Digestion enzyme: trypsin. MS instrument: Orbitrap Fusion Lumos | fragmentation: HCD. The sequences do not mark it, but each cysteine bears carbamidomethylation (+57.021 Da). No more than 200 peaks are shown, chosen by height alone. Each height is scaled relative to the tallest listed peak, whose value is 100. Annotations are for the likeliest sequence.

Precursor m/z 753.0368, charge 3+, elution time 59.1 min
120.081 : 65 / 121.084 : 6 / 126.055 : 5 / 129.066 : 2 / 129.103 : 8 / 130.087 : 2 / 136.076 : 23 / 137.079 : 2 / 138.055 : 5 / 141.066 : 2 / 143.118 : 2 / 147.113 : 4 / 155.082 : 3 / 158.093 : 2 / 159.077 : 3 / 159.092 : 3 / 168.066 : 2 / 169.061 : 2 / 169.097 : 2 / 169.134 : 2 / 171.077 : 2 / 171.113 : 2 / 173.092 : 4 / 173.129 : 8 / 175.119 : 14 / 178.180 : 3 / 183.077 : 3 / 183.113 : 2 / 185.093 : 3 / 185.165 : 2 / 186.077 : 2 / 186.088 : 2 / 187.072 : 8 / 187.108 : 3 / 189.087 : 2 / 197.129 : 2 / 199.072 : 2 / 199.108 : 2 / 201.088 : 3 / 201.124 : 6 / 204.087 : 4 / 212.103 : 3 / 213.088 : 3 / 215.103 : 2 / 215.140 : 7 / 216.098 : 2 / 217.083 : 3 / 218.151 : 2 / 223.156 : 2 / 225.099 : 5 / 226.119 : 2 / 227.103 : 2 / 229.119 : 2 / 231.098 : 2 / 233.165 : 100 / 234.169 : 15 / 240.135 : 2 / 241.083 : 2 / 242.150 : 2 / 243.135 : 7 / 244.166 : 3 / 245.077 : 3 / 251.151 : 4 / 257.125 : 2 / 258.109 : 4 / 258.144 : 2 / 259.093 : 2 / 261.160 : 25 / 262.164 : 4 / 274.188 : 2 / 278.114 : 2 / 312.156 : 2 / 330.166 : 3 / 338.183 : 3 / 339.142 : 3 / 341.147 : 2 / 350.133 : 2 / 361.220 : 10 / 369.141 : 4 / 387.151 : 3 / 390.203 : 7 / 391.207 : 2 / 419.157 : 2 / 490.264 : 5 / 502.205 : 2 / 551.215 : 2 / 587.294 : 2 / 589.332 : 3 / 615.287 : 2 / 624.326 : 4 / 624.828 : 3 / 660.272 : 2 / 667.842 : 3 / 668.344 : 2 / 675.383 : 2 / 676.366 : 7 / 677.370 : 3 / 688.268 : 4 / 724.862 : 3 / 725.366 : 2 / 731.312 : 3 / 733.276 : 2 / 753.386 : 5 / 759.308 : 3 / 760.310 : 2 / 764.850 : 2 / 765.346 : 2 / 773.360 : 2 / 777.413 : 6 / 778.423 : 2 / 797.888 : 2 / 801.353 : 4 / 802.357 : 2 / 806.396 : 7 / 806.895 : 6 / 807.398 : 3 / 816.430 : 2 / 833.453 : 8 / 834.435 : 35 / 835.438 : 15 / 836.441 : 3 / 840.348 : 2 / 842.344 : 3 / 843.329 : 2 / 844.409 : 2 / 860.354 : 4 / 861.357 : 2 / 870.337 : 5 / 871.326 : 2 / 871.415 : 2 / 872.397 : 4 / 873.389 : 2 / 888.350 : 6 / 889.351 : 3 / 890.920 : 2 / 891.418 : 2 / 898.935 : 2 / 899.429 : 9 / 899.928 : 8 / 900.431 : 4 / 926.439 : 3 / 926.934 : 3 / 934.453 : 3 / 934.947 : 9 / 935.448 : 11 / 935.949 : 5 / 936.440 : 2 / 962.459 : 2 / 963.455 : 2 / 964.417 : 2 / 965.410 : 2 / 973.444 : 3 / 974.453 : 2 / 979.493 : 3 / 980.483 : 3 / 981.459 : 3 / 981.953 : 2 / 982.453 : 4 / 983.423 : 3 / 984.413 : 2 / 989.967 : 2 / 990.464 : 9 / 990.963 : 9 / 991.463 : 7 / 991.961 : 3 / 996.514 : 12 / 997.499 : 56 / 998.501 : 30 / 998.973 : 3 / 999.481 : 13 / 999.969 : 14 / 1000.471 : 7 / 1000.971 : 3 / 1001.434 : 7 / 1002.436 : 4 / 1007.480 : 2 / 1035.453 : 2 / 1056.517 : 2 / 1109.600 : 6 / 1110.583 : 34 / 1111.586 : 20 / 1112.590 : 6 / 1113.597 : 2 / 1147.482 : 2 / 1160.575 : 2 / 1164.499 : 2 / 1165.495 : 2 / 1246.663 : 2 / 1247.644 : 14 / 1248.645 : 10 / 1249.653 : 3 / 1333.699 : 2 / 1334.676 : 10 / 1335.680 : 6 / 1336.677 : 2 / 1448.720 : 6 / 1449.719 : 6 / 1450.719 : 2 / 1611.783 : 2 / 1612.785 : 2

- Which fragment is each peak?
  immonium F 120.081; immonium F isotope 121.084; internal AG 129.066; immonium Y 136.076; immonium Y isotope 137.079; internal GT-18 141.066; y1-17 158.093; internal GT 159.077; internal SV-18 169.097; internal TS-18 171.077; internal EA-28 173.092; y1 175.119; internal EA-18 183.077; internal GQ 186.088; internal SV 187.108; internal TS 189.087; internal Q[Deamidated]S-18 199.072; internal EA 201.088; internal VQ[Deamidated]-28 201.124; internal IE-28 215.140; internal Q[Deamidated]S 217.083; internal HL-28 223.156; internal SH 225.099; internal VQ[Deamidated] 229.119; a2 233.165; a2 isotope 234.169; internal IE 243.135; internal HL 251.151; internal AGQ 257.125; internal EAG 258.109; b2 261.160; b2 isotope 262.164; y2 274.188; internal YN 278.114; internal SHL 338.183; internal NSH 339.142; y3 361.220; b3 390.203; b3 isotope 391.207; y4 490.264; internal YNSH 502.205; y5 589.332; y11(2+) 624.326; y11(2+) isotope 624.828; y12(2+) 667.842; y12(2+) isotope 668.344; y6 676.366; y6 isotope 677.370; y13(2+) 724.862; y13(2+) isotope 725.366; y7 777.413; y7 isotope 778.423; y14-17(2+) 797.888; y14(2+) 806.396; y14(2+) isotope 806.895; y14(2+) 2nd isotope 807.398; y8-18 816.430; y8 834.435; y8 isotope 835.438; y8 2nd isotope 836.441; y16(2+) 898.935; y17(2+) 934.453; y9-18 979.493; y18-18(2+) 989.967; y18-17(2+) 990.464; y18-17(2+) isotope 990.963; y18-17(2+) 2nd isotope 991.463; y18-17(2+) 3rd isotope 991.961; y9 997.499; y9 isotope 998.501; y18(2+) 998.973; y10 1110.583; y10 isotope 1111.586; y10 2nd isotope 1112.590; y10 3rd isotope 1113.597; y11 1247.644; y11 isotope 1248.645; y11 2nd isotope 1249.653; y12 1334.676; y12 isotope 1335.680; y12 2nd isotope 1336.677; y13 1448.720; y13 isotope 1449.719; y13 2nd isotope 1450.719; y14 1611.783; y14 isotope 1612.785

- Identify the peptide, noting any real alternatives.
  1. FIEAGQYNSHLYGTSVQ[Deamidated]SVR - 99%

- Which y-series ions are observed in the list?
  y1, y2, y3, y4, y5, y6, y7, y8, y9, y10, y11, y12, y13, y14, y16, y17 and y18.